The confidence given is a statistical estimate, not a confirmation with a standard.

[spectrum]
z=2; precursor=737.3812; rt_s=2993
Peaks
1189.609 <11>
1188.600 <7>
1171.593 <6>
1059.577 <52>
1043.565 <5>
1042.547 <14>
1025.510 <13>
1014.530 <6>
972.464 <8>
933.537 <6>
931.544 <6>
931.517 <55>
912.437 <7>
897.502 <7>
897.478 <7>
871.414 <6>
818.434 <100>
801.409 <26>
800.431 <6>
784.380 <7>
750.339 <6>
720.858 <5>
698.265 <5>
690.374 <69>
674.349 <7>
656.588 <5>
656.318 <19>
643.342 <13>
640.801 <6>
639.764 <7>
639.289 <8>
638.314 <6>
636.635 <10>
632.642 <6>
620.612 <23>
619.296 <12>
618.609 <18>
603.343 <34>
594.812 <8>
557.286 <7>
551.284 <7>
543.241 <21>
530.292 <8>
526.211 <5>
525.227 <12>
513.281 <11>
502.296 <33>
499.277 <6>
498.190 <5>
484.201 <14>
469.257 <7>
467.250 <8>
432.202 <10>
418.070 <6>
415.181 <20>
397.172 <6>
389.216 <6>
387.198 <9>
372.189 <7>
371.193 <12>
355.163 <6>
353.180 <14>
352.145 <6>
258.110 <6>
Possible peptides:
1. GDLEQLQSTLQNK (very high)
Elemental formula: C61H104N18O24 | Calculated monoisotopic mass: 1472.7471 Da | Bond coverage: 8 of 12 | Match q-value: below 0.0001 | Protein's organism: Bos taurus | Measured neutral mass: 1472.748 Da | Order not fixed by the main ion series: G1-L3, Q11-K13
Assigned peaks: 258.11 int. EQ | 353.18 int. LEQ-H2O | 371.19 int. LEQ | 372.19 y3-NH3 | 389.22 y3 | 397.17 b4-H2O | 415.18 b4 | 502.30 y4 | 525.23 b5-H2O | 526.21 b5-NH3 | 530.29 y9 2+ | 543.24 b5 | 594.81 y10 2+ | 603.34 y5 | 638.31 b6-H2O | 639.29 b6-NH3 | 656.32 b6 | 690.37 y6 | 784.38 b7 | 800.43 y7-H2O | 801.41 y7-NH3 | 818.43 y7 | 871.41 b8 | 931.52 y8 | 972.46 b9 | 1042.55 y9-NH3 | 1059.58 y9 | 1171.59 y10-NH3

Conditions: Taxonomy: Bos taurus. The protein sample was treated with trypsin for digestion. Acquired on timsTOF Pro.